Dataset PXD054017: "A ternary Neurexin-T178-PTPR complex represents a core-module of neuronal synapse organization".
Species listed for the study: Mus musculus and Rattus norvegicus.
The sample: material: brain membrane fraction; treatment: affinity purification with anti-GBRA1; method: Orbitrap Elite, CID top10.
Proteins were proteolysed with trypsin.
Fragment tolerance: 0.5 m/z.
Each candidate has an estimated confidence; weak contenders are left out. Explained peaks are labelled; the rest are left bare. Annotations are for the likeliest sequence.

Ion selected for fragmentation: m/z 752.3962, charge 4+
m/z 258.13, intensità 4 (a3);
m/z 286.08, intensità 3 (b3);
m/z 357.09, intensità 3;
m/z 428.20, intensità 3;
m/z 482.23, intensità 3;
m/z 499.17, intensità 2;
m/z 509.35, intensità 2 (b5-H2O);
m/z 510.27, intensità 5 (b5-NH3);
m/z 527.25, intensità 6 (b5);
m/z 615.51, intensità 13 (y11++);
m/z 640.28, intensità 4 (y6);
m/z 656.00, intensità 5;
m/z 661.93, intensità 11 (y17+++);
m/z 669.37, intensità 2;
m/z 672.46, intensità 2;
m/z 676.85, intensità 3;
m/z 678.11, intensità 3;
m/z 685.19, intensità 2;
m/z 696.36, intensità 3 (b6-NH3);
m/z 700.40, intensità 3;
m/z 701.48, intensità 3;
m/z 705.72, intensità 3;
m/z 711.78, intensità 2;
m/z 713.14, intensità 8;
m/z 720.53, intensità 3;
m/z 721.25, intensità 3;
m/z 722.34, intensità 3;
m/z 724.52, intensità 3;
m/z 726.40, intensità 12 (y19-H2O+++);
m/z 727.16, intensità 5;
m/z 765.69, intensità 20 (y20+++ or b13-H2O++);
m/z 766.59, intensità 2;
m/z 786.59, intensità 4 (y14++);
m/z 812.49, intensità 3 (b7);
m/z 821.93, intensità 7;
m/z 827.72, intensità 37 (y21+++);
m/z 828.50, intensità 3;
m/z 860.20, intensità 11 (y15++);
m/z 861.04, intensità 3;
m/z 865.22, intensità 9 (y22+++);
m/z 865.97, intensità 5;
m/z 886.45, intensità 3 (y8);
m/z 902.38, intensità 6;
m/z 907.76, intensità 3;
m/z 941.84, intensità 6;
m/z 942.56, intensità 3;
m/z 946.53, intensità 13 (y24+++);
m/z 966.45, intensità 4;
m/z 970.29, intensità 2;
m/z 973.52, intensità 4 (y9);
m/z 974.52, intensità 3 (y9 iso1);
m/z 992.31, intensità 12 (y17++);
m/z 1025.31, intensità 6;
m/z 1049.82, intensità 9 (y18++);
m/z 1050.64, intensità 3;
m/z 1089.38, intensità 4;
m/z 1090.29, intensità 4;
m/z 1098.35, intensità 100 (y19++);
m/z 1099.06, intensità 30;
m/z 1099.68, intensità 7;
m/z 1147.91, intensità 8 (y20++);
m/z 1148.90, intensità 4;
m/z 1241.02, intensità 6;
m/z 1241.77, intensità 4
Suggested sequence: VADQLWVPDTYFLNDKKSFVHGVTVK [very strong, 99%]
PTMs: none
Chemical formula: C141H212N34O39
Calculated monoisotopic mass: 3005.5651 Da
Precursor mass error: -3.1 ppm
Share of listed intensity explained: 63%
Neutral mass: 3005.556 Da
Order not fixed by the main ion series: V1-A2, T10-Y11, L13-D15, F19-V20, H21-K26